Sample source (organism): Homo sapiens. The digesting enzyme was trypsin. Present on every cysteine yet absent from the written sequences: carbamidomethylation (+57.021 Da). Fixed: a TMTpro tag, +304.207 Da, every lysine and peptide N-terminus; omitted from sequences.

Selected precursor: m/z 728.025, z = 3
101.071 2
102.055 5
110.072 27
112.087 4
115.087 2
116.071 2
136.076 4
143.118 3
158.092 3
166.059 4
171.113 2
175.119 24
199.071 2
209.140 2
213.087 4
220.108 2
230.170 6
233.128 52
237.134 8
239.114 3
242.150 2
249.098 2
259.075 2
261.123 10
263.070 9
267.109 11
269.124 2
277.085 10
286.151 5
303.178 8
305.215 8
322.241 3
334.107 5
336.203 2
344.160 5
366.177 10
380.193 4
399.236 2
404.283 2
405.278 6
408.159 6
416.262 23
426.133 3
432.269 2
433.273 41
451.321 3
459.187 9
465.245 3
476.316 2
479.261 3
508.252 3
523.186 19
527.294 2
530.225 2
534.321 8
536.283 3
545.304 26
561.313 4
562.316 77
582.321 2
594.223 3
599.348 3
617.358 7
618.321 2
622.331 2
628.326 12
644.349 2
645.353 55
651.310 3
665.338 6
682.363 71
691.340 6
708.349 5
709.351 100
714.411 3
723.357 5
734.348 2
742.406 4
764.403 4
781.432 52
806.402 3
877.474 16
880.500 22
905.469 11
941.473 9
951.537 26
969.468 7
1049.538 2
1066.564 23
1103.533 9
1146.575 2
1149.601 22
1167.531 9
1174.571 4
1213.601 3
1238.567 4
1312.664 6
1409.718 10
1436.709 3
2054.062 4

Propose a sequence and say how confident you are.
#1 QEM[Oxidation]PYM[Oxidation]DAVVHEIQR 99%

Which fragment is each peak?
101.07: immonium Q
102.06: immonium E
110.07: immonium H
112.09: immonium R-NH3
136.08: immonium Y
143.12: int. AV-CO
158.09: y1-NH3
171.11: int. AV
175.12: y1
209.14: int. VH-CO
233.13: int. PY-CO
237.13: int. VH
239.11: int. HE-CO
242.15: int. IQ
249.10: int. HE-H2O
259.08: int. EM[Oxidation]-H2O
261.12: int. PY
263.07: int. M[Oxidation]D
267.11: int. HE
277.09: int. EM[Oxidation]
286.15: y2-NH3
303.18: y2
305.22: tag ion
334.11: int. M[Oxidation]DA
336.20: int. VVH
366.18: int. VHE
380.19: int. HEI
399.24: y3-NH3
405.28: a1
408.16: int. M[Oxidation]PY
416.26: y3
426.13: int. YM[Oxidation]D
433.27: b1
465.25: int. VVHE
479.26: int. VHEI
508.25: int. HEIQ
523.19: int. PYM[Oxidation]D
527.29: y4-H2O
534.32: a2
545.30: y4
562.32: b2
594.22: int. PYM[Oxidation]DA
645.35: b3-CH4SO
665.34: y5-NH3
682.36: y5
691.34: b3-H2O
709.35: b3
742.41: b4-CH4SO
764.40: y6-NH3
781.43: y6
806.40: b4
880.50: y7
905.47: b5-CH4SO
941.47: a5
951.54: y8
969.47: b5
1049.54: y9-NH3
1066.56: y9
1149.60: y10-CH4SO
1167.53: b7-CH4SO
1213.60: y10
1238.57: b8-CH4SO
1312.66: y11-CH4SO
1409.72: y12-CH4SO
1436.71: b10-CH4SO